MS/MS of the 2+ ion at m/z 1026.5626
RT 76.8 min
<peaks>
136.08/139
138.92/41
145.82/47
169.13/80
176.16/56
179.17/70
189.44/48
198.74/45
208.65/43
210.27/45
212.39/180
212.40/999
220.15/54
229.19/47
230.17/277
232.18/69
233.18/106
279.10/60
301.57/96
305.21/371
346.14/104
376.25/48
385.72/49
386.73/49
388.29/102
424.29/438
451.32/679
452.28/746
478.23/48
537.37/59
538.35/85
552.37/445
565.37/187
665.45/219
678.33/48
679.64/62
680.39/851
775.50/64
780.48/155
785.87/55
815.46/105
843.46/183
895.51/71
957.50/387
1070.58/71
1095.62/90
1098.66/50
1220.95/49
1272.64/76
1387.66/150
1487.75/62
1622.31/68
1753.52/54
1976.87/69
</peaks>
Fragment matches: y1 +K(+304.21) at 451.32, y2 +T at 552.37, y3 +I at 665.45, y4 +D at 780.48, y5 +D at 895.51, y7 +LS at 1095.62, y10 +DYN at 1487.75, b1 +(+304.21)-F at 452.28, b2 +L at 565.37, b3 +D at 680.39, b4 +Y at 843.46, b5 +N at 957.50, b6 +L at 1070.58, b8 +SD at 1272.64, b9 +D at 1387.66, a1 at 424.29, a2 at 537.37, a4 at 815.46, int(DY) at 279.10, int(YNLS) at 478.23, imm(Y) at 136.08, intact tag at 305.21
Sequence: (+304.21)-FLDYNLSDDITK(+304.21)
Certainty: confident, 99%
Other possibilities: none in contention
Mods: a TMTpro tag on the N-terminus and a TMTpro tag on K12; Precursor mass error: +1.7 ppm; Bonds covered: 11 of 11; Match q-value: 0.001; Residues the ladder does not order: none

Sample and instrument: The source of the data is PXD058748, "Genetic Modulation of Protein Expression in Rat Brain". Sample origin: Rattus norvegicus. Conditions of this sample: material: whole brain. Protein cleavage by trypsin. Instrument: Orbitrap Fusion, HCD.